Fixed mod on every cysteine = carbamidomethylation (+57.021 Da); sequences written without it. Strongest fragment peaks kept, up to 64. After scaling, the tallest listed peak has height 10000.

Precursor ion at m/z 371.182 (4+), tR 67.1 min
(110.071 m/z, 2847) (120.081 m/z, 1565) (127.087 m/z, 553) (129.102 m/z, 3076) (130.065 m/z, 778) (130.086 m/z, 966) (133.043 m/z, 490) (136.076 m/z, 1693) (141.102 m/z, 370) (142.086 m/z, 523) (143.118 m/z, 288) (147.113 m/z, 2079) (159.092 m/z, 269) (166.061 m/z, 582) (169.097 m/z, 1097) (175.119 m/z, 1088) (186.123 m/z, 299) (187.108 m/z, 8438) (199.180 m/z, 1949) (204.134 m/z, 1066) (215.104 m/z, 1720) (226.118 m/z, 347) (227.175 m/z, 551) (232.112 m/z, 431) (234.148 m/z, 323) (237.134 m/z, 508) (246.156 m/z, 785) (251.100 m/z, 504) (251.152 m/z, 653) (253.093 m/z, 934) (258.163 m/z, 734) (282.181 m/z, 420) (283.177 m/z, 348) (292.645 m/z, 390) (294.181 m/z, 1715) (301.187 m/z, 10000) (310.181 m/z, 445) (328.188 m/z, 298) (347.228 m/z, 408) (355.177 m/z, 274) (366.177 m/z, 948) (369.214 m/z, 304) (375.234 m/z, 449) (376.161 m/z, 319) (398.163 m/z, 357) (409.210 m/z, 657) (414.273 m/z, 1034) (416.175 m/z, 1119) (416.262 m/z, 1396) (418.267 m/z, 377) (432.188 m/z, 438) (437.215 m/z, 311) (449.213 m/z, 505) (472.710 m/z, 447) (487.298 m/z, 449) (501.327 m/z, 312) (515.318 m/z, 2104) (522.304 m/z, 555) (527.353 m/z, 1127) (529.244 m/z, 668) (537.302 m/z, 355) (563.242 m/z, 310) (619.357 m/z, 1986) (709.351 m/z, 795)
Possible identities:
1. MLHDYIGDKDFK - 0.90
Modified residues: none; Calculated mass: 1480.7021 Da; Matched intensity: 23%; Organism: Mus musculus; Residues whose order the peaks leave open: M1-I6, G7-D8
Peak identities:
- y1-H2O, 129.102
- imm. H, 110.071
- y1, 147.113
- y2, 294.181
- imm. Y, 136.076
- imm. F, 120.081
- y1-NH3, 130.086
- y6, 709.351
- y3, 409.210
- y4, 537.302
- y6++, 355.177

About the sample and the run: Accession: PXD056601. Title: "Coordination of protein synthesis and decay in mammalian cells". In terms of species, the sample is from Mus musculus. The peptides come from proteins digested with trypsin. Instrument: Orbitrap Exploris 480; fragmentation: HCD.